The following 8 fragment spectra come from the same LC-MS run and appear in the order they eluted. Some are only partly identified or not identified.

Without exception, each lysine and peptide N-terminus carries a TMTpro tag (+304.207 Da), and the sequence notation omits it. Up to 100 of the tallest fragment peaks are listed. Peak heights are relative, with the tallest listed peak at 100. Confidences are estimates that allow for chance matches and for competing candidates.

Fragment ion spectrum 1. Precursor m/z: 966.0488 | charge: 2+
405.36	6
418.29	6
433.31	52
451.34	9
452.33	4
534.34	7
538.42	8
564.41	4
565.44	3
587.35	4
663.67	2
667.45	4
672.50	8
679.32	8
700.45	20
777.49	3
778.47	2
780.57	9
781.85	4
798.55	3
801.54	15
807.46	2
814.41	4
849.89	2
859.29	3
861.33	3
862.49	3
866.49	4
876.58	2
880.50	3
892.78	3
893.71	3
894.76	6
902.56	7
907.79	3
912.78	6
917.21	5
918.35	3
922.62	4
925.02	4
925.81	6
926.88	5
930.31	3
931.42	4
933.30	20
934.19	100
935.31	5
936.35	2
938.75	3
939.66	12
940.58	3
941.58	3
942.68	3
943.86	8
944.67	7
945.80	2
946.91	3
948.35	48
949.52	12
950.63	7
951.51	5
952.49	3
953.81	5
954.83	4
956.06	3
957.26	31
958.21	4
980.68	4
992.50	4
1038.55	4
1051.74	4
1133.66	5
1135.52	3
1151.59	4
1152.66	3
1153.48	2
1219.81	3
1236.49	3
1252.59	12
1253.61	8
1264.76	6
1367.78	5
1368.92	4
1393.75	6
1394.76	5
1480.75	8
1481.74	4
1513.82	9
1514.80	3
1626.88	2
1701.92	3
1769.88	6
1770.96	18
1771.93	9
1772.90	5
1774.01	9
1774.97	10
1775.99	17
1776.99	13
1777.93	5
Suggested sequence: ISSNSSASILESK [0.98]
Modified residues: only the fixed ones
Intensity explained: 26%
Matched peaks: y1 (451.34), y2 (538.42), y3 (667.45), y4 (780.57), y5 (893.71), y6 (980.68), y7 (1051.74), y12 (1513.82), b1 (418.29), b6 (880.50), b8 (1038.55), b9 (1151.59), b10 (1264.76), b11 (1393.75), b12 (1480.75), y1-H2O (433.31), y5-NH3 (876.58), b9-H2O (1133.66), a3 (564.41), parent-H2O²⁺ (957.26), b9 isotope (1152.66), b11 isotope (1394.76), b12 isotope (1481.74), y12 isotope (1514.80)

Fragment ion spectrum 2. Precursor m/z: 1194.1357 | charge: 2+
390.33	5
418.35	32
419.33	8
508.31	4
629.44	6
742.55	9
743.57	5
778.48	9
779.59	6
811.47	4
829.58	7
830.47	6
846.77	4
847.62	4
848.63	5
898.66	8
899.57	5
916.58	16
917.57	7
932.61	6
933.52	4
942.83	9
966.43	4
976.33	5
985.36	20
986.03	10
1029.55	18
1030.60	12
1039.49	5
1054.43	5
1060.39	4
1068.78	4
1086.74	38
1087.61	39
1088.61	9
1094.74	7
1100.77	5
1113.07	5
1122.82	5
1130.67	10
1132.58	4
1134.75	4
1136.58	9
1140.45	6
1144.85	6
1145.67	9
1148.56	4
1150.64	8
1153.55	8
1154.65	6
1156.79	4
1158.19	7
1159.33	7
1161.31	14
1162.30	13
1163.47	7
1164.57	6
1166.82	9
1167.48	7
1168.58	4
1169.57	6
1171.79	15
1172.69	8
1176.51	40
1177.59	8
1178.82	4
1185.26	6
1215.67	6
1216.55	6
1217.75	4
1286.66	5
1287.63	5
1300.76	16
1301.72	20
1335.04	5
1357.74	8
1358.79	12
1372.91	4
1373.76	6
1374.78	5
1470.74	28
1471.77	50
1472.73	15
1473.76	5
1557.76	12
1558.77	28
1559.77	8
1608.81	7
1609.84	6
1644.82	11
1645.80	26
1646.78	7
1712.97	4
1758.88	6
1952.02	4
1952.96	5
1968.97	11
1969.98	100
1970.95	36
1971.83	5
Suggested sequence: LPNLSSPSAEGPPGPPSGPAPR picked at isotope +1 [0.99]
Modified residues: only the fixed ones
Intensity explained: 36%
Matched peaks: y8 (778.48), y10 (932.61), y11 (1029.55), y12 (1086.74), y13 (1215.67), y14 (1286.66), y15 (1373.76), y16 (1470.74), y17 (1557.76), y18 (1644.82), y21 (1968.97), y21²⁺ (985.36), b1 (418.35), b3 (629.44), b4 (742.55), b5 (829.58), b6 (916.58), b8 (1100.77), b9 (1171.79), b10 (1300.76), b11 (1357.74), b14 (1608.81), y21-NH3 (1952.02), b5-H2O (811.47), b6-H2O (898.66), b9-H2O (1153.55), a1 (390.33), b1 isotope (419.33), b4 isotope (743.57), b6 isotope (917.57), y10 isotope (933.52), y11 isotope (1030.60), b9 isotope (1172.69), y13 isotope (1216.55), y15 isotope (1374.78), b14 isotope (1609.84), y21-NH3 isotope (1952.96)

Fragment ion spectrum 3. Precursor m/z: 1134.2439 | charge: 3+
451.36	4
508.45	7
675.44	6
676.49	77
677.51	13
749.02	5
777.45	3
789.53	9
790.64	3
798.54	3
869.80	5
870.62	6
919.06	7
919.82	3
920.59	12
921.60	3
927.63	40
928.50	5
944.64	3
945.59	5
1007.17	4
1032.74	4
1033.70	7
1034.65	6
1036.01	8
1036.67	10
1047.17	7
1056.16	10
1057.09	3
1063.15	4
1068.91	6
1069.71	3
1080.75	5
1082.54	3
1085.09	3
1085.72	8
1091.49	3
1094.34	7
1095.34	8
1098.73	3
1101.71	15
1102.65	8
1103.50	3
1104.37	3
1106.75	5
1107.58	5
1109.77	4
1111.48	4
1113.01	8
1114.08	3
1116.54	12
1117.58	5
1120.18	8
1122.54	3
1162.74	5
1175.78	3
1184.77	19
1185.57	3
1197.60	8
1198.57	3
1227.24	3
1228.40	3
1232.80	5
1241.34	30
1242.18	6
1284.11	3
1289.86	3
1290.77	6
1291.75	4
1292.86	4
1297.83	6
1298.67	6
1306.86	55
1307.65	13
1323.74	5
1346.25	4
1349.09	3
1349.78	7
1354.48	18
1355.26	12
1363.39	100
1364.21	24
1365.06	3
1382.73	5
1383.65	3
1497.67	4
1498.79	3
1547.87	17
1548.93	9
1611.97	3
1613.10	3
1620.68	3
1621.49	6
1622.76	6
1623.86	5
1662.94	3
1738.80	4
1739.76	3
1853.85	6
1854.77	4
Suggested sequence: GGPPGQFHDNANGGQN(deam)GTVQEIMIPAGK [0.90]; else GGPPGQFHDNAN(deam)GGQNGTVQEIMIPAGK [0.05]
Same sequence; the site is what is uncertain.
Modified residues: deamidation on N16
Intensity explained: 57%
Matched peaks (top candidate): y1 (451.36), y2 (508.45), y4 (676.49), y5 (789.53), y6 (920.59), y7 (1033.70), y8 (1162.74), y9 (1290.77), y12 (1547.87), y13 (1662.94), b6 (798.54), b7 (945.59), b8 (1082.54), b9 (1197.60), b11 (1382.73), b15 (1738.80), b16 (1853.85), b16²⁺ (927.63), b19²⁺ (1056.16), b20²⁺ (1120.18), b21²⁺ (1184.77), b22²⁺ (1241.34), b23²⁺ (1306.86), b24²⁺ (1363.39), y18-H2O²⁺ (1036.67), y4 isotope (677.51), y5 isotope (790.64), y6 isotope (921.60), b9 isotope (1198.57), y9 isotope (1291.75), b11 isotope (1383.65), y12 isotope (1548.93), b15 isotope (1739.76), b16 isotope (1854.77)

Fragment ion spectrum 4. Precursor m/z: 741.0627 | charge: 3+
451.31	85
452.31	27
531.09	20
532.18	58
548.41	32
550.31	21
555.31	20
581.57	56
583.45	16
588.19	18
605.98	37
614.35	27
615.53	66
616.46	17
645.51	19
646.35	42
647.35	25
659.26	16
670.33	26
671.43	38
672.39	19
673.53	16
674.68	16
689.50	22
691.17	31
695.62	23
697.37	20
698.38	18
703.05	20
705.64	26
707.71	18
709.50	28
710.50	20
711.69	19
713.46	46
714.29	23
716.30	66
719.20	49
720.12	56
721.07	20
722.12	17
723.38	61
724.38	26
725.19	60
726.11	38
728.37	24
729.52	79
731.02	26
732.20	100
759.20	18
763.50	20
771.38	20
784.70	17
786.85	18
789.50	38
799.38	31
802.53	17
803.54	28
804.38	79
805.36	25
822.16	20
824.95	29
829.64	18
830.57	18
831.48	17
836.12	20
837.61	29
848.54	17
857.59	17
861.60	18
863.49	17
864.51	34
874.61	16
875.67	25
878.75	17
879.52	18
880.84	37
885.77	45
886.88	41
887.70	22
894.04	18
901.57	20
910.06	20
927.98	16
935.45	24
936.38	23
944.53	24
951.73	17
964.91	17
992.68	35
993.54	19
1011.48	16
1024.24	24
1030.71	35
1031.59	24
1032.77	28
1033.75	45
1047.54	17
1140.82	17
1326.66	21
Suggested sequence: IATEDDLVEMQGYK picked at isotope +1 [0.60]
Matched peaks: y1 (451.31), y2 (614.35), y3 (671.43), y4 (799.38), b7²⁺ (532.18), b8²⁺ (581.57), b12²⁺ (804.38), b13²⁺ (885.77), y1 isotope (452.31), y3 isotope (672.39)

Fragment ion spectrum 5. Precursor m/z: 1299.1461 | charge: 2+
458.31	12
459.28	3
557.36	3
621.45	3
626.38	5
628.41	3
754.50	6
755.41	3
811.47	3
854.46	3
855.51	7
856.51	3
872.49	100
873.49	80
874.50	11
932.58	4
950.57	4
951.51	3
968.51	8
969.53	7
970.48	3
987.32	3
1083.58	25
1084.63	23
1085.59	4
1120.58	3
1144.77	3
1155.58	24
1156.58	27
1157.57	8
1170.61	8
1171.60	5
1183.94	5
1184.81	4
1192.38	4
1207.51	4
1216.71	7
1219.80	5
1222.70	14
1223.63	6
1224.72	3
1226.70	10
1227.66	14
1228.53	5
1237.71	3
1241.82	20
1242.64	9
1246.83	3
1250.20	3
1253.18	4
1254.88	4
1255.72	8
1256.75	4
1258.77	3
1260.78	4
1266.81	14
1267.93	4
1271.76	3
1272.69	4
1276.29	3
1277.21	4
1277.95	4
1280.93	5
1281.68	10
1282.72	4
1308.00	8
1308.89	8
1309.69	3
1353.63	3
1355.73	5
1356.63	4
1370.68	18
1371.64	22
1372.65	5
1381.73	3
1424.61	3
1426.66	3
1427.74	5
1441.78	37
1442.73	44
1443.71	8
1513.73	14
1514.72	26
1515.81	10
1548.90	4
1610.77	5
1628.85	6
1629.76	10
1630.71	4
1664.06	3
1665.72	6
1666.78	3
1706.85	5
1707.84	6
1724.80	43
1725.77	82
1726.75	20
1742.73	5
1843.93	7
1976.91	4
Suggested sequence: SAYQTIDSAEAPADPFAVPEGR picked at isotope +1 [0.99]
Modified residues: only the fixed ones
Intensity explained: 39%
Matched peaks: y4 (458.31), y5 (557.36), y6 (628.41), y8 (872.49), y11 (1155.58), y12 (1226.70), y13 (1355.73), y14 (1426.66), y15 (1513.73), y16 (1628.85), b3 (626.38), b4 (754.50), b5 (855.51), b6 (968.51), b7 (1083.58), b8 (1170.61), b9 (1241.82), b10 (1370.68), b11 (1441.78), b14 (1724.80), y8-H2O (854.46), y16-H2O (1610.77), b6-H2O (950.57), b10-NH3 (1353.63), b11-NH3 (1424.61), b14-H2O (1706.85), b14-NH3 (1707.84), y4 isotope (459.28), b4 isotope (755.41), b5 isotope (856.51), b8 isotope (1171.60), b9 isotope (1242.64), y13 isotope (1356.63)

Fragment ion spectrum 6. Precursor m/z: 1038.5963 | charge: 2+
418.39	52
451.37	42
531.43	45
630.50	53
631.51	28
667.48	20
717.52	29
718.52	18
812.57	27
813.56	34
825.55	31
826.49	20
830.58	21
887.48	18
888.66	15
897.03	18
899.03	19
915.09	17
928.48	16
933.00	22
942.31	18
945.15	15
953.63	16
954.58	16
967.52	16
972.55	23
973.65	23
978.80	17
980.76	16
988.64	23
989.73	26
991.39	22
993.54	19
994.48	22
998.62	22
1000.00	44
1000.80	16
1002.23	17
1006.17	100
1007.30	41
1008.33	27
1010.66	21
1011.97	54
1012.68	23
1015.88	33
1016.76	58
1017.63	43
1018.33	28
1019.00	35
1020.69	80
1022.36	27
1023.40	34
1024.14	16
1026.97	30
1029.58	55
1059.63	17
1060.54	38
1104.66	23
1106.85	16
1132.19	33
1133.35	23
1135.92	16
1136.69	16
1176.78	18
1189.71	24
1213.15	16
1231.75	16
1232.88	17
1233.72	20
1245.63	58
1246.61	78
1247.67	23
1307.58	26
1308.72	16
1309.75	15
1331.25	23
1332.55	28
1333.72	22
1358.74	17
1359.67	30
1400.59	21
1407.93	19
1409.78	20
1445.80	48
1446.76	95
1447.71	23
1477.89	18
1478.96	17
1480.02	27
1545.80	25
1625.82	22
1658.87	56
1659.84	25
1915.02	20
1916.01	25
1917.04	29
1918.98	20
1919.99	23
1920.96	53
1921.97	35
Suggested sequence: ILVSIGESFGTSEK picked at isotope +1 [0.99]
Modified residues: only the fixed ones
Intensity explained: 25%
Matched peaks: y1 (451.37), y3 (667.48), y5 (825.55), y6 (972.55), y7 (1059.63), y9 (1245.63), y10 (1358.74), y11 (1445.80), b1 (418.39), b2 (531.43), b3 (630.50), b4 (717.52), b5 (830.58), b7 (1016.76), b5-H2O (812.57), b7-H2O (998.62), b12-H2O (1477.89), a7 (988.64), b3 isotope (631.51), y5 isotope (826.49), b7 isotope (1017.63), b12-H2O isotope (1478.96)

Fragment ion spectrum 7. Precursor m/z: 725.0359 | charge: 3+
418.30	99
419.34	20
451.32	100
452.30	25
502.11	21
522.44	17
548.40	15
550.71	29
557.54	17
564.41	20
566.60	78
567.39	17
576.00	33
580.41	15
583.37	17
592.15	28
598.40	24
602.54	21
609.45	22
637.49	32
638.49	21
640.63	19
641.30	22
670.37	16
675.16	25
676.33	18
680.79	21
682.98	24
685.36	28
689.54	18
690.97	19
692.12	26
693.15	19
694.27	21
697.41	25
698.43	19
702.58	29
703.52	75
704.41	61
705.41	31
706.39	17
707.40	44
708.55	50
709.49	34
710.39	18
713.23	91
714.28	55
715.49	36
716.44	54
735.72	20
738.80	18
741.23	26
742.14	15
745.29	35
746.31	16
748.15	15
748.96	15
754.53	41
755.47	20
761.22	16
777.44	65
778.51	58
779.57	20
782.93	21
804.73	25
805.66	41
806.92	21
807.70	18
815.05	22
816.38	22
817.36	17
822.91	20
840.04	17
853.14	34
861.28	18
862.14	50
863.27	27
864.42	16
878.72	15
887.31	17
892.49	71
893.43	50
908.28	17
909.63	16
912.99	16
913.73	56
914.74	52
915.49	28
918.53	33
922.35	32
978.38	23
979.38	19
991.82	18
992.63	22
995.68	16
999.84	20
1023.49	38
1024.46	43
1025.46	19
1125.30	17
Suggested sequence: IPSTPDSFMDPASALYR picked at isotope +1 [0.99]
Modified residues: only the fixed ones
Intensity explained: 20%
Matched peaks: y3 (451.32), y5 (609.45), y7 (777.44), y8 (892.49), y9 (1023.49), b1 (418.30), b4 (703.52), b6 (915.49), b1 isotope (419.34), y3 isotope (452.30), y8 isotope (893.43)

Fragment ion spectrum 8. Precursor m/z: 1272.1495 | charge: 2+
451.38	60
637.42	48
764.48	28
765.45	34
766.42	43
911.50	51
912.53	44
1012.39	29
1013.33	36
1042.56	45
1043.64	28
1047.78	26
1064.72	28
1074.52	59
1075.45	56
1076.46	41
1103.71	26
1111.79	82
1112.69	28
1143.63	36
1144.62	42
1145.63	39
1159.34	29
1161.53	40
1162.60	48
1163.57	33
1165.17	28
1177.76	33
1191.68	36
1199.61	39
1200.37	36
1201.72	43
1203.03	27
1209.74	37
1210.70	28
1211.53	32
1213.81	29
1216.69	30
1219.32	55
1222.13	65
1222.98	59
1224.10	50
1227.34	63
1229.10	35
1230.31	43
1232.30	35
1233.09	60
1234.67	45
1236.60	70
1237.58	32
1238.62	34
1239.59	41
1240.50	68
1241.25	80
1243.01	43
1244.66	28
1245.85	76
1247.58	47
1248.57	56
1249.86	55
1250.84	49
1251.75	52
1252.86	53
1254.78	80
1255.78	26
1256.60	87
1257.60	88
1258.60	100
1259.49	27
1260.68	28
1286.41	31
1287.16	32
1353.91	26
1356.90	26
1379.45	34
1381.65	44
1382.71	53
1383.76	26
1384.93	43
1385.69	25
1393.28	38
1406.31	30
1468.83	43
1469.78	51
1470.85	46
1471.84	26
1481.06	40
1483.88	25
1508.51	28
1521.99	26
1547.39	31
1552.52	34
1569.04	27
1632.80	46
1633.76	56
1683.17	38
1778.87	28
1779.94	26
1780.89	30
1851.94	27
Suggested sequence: QEMAFYSLPEFEEWK picked at isotope +1 [0.98]
Modified residues: only the fixed ones
Intensity explained: 13%
Matched peaks: y1 (451.38), y2 (637.42), y3 (766.42), y5 (1042.56), y8 (1381.65), y9 (1468.83), y11 (1778.87), b4 (764.48), b5 (911.50), b6 (1074.52), b7 (1161.53), b10-NH3 (1483.88), y5 isotope (1043.64), y11 isotope (1779.94)

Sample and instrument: The sample analysed here came from Homo sapiens. Conditions of this sample: strain: HEK293T; material: cultured cells; extract: AHA-labelled newly synthesized proteins, streptavidin enrichment. Protein digestion was performed with trypsin. The instrument was Orbitrap Fusion Lumos, and the fragmentation method was CID. Fragment m/z values are accurate only to about 0.5.